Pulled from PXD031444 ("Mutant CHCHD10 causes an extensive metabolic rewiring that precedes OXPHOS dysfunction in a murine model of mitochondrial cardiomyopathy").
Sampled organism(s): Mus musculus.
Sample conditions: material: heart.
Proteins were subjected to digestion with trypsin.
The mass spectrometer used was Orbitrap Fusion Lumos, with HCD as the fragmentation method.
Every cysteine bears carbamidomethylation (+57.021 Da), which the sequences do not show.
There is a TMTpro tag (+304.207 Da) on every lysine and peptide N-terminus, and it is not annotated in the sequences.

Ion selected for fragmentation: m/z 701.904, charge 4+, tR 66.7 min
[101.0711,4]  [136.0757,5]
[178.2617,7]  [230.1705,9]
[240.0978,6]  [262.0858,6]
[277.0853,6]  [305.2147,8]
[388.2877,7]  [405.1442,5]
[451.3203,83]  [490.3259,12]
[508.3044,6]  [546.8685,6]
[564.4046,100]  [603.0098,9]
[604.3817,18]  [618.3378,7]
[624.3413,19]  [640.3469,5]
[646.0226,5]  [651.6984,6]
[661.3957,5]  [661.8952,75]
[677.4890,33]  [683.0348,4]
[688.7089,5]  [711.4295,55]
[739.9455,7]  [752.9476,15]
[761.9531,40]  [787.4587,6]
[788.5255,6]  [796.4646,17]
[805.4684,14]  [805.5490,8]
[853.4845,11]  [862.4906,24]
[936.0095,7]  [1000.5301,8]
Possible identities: {"KLELDDVTSNM[+15.9949]EQIIK": 0.99}
Cleavages seen: 13 of 15 | Neutral mass: 2803.587 Da | Termini: one end was not made by the enzyme | Residues whose order the peaks leave open: K1-E3
Fragment assignments:
| m/z | ion |
|---|---|
| 564.4046 | y2 |
| 451.3203 | y1 |
| 661.8952 | b6(2+) |
| 711.4295 | b7(2+) |
| 761.9531 | b8(2+) |
| 677.4890 | y3 |
| 862.4906 | b10(2+) |
| 604.3817 | b5(2+) |
| 796.4646 | b9-H2O(2+) |
| 752.9476 | b8-H2O(2+) |
| 805.4684 | b9(2+) |
| 490.3259 | b3(2+) |
| 853.4845 | b10-H2O(2+) |
| 305.2147 | tag ion |
| 1000.5301 | b12(2+) |
| 805.5490 | y4 |
| 936.0095 | b11(2+) |
| 546.8685 | b4(2+) |
| 277.0853 | int M[+15.9949]E |
| 262.0858 | int NM[+15.9949] |
| 788.5255 | y4-NH3 |
| 405.1442 | int M[+15.9949]EQ |
| 101.0711 | imm. Q |